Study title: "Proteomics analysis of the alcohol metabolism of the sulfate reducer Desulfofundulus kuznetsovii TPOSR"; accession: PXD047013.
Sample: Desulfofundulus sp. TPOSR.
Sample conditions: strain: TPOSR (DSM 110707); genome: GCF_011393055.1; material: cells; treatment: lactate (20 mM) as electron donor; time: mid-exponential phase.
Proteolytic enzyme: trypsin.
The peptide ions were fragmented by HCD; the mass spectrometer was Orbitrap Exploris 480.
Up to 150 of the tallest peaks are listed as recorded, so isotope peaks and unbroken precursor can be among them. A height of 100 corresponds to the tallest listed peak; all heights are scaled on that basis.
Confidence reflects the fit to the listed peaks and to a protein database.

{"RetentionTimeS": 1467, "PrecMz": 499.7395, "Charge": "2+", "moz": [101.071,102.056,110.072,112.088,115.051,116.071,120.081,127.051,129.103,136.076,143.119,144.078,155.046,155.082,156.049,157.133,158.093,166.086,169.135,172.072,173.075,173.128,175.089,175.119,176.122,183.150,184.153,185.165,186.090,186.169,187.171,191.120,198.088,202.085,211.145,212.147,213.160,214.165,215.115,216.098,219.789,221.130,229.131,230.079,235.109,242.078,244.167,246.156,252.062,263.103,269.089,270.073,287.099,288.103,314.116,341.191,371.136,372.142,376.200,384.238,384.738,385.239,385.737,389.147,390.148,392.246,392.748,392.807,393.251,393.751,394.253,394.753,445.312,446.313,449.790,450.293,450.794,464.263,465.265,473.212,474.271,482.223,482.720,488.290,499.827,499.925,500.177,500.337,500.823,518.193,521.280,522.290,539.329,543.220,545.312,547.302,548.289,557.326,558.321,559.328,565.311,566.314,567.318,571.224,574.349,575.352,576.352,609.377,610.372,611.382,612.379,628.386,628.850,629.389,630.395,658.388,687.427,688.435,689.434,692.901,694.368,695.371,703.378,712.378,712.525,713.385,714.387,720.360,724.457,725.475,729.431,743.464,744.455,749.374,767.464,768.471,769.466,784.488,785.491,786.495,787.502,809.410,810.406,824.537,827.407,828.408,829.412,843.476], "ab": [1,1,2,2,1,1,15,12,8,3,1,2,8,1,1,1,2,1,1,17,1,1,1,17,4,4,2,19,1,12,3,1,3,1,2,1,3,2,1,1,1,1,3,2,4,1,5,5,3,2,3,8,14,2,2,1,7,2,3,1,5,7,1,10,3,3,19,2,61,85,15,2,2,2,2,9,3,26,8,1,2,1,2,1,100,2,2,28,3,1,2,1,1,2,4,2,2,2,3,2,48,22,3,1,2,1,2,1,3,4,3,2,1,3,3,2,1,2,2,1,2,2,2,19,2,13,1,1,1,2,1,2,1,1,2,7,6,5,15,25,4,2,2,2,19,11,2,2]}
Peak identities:
y1 175.119
y2 246.156
y4 464.263
y5 565.311
y6 712.378
y7 827.407
b2 172.072
b3 287.099
y1-NH3 158.093
y2-NH3 229.131
y3-NH3 376.200
y5-H2O 547.302
y5-NH3 548.289
y6-H2O 694.368
b2-NH3 155.046
b3-H2O 269.089
b3-NH3 270.073
b5-NH3 518.193
a2 144.078
imm(R-NH3) 112.088
imm(F) 120.081
b2-NH3 13C 156.049
b2 13C 173.075
y1 13C 176.122
b3 13C 288.103
y4 13C 465.265
y5 13C 566.314
y5 13C2 567.318
y6 13C 713.385
y6 13C2 714.387
y7 13C 828.408
y7 13C2 829.412
Candidates:
  GNDFTAFAR, probability 99%
Mods: none
Mass error: +2.7 ppm
Share of listed intensity explained: 31%
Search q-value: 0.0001
Measured neutral mass: 997.464 Da
Further peaks fit a co-eluting peptide: GVNALAEAVR (2+, m/z 500.28): y4 474.271, y6 658.388, y7 729.431, y8 843.476